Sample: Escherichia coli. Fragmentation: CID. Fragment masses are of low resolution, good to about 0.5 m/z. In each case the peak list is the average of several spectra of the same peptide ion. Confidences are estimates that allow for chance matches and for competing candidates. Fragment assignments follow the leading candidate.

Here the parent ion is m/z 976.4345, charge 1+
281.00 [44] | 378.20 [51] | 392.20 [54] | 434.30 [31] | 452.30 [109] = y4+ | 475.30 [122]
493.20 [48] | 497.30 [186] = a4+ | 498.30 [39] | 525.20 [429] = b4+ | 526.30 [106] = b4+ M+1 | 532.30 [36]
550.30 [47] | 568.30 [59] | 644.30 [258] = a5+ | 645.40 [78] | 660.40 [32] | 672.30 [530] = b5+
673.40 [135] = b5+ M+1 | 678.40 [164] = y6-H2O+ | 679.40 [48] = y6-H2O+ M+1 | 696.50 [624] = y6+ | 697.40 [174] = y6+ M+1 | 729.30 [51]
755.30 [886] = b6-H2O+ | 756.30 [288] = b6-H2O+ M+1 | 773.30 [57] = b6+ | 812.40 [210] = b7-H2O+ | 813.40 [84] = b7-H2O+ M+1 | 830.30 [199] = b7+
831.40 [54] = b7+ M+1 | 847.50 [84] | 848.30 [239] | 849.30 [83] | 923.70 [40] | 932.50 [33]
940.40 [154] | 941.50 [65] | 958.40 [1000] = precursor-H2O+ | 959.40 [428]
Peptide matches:
1. C(+39.99)HPFFTGK, almost certain, 99%
Calculated mass: 975.4273 Da
Matched intensity: 75%
Bonds covered: 5 of 7
Source protein: Large ribosomal subunit protein bL31 (rpmE, P0A7M9)
Species: Escherichia coli
Residues the ladder does not order: C1-H2, P3-F4